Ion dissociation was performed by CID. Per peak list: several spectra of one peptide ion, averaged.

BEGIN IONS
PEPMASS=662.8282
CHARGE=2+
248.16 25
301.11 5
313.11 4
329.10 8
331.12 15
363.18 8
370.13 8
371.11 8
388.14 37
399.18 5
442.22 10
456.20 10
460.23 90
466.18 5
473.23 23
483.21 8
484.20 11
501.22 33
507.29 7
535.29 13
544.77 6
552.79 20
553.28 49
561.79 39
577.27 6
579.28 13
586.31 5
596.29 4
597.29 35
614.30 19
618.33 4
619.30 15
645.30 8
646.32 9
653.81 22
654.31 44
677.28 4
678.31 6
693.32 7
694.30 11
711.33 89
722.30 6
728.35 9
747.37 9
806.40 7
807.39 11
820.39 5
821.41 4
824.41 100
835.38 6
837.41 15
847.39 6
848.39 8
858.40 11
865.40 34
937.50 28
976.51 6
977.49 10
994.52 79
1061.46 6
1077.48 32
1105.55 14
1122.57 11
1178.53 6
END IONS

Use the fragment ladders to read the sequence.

Precursor (2+) at m/z 662.8282: neutral mass 1323.642 Da.

y series, C-terminal residue first, counted from water plus a proton (19.018):
y2 248.16: +229.14 = a gap (could be K + T, in either order)
y3 363.18: +115.02 = D
y4 460.23: +97.05 = P
y5 597.29: +137.06 = H
y6 711.33: +114.04 = N
y7 824.41: +113.08 = L/I
y8 937.50: +113.09 = L/I
y9 994.52: +57.02 = G
y10 1122.57: +128.05 = Q
Delta mass, final y ion to intact peptide (MH+): 202.08 = a gap (could be A + M, or C + V, or T + T, in either order)

b ions, from the N-terminus, starting at a proton (1.007):
b? 331.12: +330.11 = an open gap
b? 388.14: +57.02 = G
b? 501.22: +113.08 = L/I
b? 614.30: +113.08 = L/I
b? 728.35: +114.05 = N
b? 865.40: +137.05 = H
b? 1077.48: +212.08 = a gap (could be D + P, in either order)
b? 1178.53: +101.05 = T
Subtract the last b ion from the whole peptide (MH+, less water): 128.11 = K

Result: [gap 202.08]QGLLNHPDTK, incomplete where a mass is shown. Each L may be isoleucine.

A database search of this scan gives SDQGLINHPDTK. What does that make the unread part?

202.08 = SD (calculated 202.059)
Whole peptide: calculated 1323.642 Da, measured 1323.642.

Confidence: 0.99
Fragment matches: 824.41 [y7]; 460.23 [y4]; 711.33 [y6]; 994.52 [y9]; 553.28 [y10-NH3++]; 654.31 [p-NH3++]; 561.79 [y10++]; 388.14 [b4]; 597.29 [y5]; 865.40 [b8]; 501.22 [b5]; 1077.48 [b10]; 937.50 [y8]; 248.16 [y2]; 473.23 [a5]; 653.81 [p-H2O++]; 552.79 [y10-H2O++]; 614.30 [b6]; 619.30 [y11++]; 837.41 [a8]; 331.12 [b3]; 1105.55 [y10-NH3]; 579.28 [y5-H2O]; 807.39 [y7-NH3]; 694.30 [y6-NH3]; 1122.57 [y10]; 484.20 [b5-NH3]; 977.49 [y9-NH3]; 442.22 [y4-H2O]; 728.35 [b7]; 371.11 [b4-NH3]; 363.18 [y3]; 370.13 [b4-H2O]; 483.21 [b5-H2O]; 693.32 [y6-H2O]; 806.40 [y7-H2O]; 976.51 [y9-H2O]; 847.39 [b8-H2O]; 1178.53 [b11]; 301.11 [internal DQG]; 586.31 [a6]; 596.29 [b6-H2O]; 313.11 [b3-H2O]